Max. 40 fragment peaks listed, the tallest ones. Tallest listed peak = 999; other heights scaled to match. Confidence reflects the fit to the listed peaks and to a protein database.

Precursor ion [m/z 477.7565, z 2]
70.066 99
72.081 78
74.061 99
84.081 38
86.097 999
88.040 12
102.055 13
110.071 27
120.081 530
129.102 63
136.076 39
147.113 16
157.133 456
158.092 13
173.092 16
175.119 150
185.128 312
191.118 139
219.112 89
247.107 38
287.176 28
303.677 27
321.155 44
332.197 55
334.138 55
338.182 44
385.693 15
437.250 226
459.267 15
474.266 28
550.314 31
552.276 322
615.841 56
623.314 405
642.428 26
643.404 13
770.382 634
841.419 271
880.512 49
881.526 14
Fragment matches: 175.119 y1+; 338.182 y2+; 437.250 y3+; 552.276 y4+; 623.314 y5+; 770.382 y6+; 385.693 y6++; 841.419 y7+; 185.128 b2+; 332.197 b3+; 158.092 y1-NH3+; 321.155 y2-NH3+; 157.133 a2+; 191.118 int AF-CO; 219.112 int AF; 334.138 int FAD; 72.081 imm. V; 86.097 imm. L/I; 88.040 imm. D; 120.081 imm. F; 136.076 imm. Y
First choice: LAFADVYR, probability 99%
PTMs: none
Molecular formula: C45H67N11O12
Calculated monoisotopic mass: 953.4971 Da
Neutral mass: 953.498 Da

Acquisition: The sample material stems from Burkholderia sp. H5.7(2011). Experimental condition: strain: SRS-46; genome: SAMN08567954; material: cells; treatment: uranyl nitrate; dose: 1000 µM uranium; time: 1 day; medium: 4 M medium with 0.04% yeast extract. Digestion of the proteins employed trypsin. Instrument = Q Exactive.